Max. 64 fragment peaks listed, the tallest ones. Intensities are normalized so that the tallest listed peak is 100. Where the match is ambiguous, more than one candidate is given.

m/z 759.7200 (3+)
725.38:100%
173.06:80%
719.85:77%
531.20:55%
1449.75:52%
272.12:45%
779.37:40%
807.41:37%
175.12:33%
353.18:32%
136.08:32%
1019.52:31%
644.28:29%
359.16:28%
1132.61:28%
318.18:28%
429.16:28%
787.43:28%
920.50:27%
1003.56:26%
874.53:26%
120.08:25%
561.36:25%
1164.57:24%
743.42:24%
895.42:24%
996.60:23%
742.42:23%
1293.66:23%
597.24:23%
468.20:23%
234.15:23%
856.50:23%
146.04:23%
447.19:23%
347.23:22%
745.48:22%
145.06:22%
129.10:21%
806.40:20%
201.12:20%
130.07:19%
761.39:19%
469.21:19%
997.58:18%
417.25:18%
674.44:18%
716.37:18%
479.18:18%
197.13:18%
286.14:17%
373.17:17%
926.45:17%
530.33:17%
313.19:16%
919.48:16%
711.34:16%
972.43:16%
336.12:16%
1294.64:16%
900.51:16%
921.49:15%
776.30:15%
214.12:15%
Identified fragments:
- y(2) +SK, 234.15
- y(3) +L, 347.23
- y(5) +TI, 561.36
- y(6) +L, 674.44
- y(7) +A, 745.48
- y(8) +E, 874.53
- y(9) +E, 1003.56
- y(10) +E, 1132.61
- y(13) +PGY, 1449.75
- y(13)(2+), 725.38
- b(1) +[Carbamyl]-E, 173.06
- b(2) +V, 272.12
- b(3) +S, 359.16
- b(5) +DG, 531.20
- b(6) +I, 644.28
- y(1)-H2O, 129.10
- y(13)-H2O(2+), 716.37
- a(1), 145.06
- int(DGI), 286.14
- int(SDGI), 373.17
- int(PGYE), 447.19
- int(GYEE), 479.18
- imm(Y), 136.08
Top candidate: [Carbamyl]-EVSDGIIAPGYEEEALTILSK
Chance of being right: 99%
Chemical formula: C100H161N23O37
Precursor error: -1.8 ppm
Cleavages seen: 14 of 20
Species: Homo sapiens
Observed mass: 2276.138 Da

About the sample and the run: Taxonomy: Homo sapiens. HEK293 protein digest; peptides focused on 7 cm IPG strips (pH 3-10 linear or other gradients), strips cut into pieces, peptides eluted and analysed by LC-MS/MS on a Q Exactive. Recorded for this sample: run type: fraction series; strain: HEK293; material: cells; fraction: 03. The sample was digested using trypsin. The data were collected using HCD fragmentation.